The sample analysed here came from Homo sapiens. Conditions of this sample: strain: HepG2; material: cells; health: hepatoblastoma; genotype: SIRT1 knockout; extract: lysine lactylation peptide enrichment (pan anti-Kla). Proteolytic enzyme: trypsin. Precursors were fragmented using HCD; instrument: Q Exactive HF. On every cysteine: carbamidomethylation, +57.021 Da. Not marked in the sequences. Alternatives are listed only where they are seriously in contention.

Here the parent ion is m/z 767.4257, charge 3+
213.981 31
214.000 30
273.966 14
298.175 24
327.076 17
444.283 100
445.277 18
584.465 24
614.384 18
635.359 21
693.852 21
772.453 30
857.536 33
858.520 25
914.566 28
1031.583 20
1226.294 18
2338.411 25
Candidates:
#1 KPRPPPALGPEETSASAGLPK(lac)K - 0.40
#2 another sequence or form - 0.60
Identified fragments:
444.283 → y3
614.384 → y5
772.453 → y7
1031.583 → y10
693.852 → y13(2+)
857.536 → b8
914.566 → b9
635.359 → b12(2+)
298.175 → int. PK(lac)